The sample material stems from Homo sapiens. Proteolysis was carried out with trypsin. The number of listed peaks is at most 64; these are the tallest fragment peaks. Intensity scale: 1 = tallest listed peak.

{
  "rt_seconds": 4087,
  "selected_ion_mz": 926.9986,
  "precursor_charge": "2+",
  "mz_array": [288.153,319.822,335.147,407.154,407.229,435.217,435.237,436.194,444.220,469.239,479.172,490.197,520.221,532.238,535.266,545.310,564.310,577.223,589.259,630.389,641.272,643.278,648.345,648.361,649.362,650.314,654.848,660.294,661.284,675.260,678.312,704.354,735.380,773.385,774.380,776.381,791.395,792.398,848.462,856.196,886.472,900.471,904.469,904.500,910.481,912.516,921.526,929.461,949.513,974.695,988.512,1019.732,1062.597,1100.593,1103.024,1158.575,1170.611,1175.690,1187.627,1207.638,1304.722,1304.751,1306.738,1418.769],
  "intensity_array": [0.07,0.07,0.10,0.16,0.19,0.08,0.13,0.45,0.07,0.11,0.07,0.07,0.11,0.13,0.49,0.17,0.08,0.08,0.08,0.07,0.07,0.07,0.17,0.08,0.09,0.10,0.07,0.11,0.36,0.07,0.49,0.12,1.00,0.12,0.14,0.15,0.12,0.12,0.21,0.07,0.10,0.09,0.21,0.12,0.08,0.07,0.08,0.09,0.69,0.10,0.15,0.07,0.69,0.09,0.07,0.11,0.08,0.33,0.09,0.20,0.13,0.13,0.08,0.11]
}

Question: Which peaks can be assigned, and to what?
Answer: 335.147 = y2; 436.194 = y3; 535.266 = y4; 648.345 = y5; 735.380 = y6; 848.462 = y7; 949.513 = y8; 1062.597 = y9; 1175.690 = y10; 1304.722 = y11; 1418.769 = y12; 435.217 = b4; 678.312 = b6; 791.395 = b7; 904.469 = b8; 532.238 = b5-NH3; 660.294 = b6-H2O; 661.284 = b6-NH3; 773.385 = b7-H2O; 774.380 = b7-NH3; 886.472 = b8-H2O; 988.512 = b9-NH3; 1100.593 = b10-H2O; 1187.627 = b11-H2O; 407.229 = a4; 650.314 = a6; 407.154 = int YNE; 792.398 = b7 M+1

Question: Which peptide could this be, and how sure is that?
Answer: SLAYNEIITISLVTC(cam)R
Certainty: 99%

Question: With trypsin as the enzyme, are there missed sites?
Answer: No, none.

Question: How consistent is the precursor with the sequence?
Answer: Compared with the calculated m/z (926.9955), the error amounts to +3.4 ppm.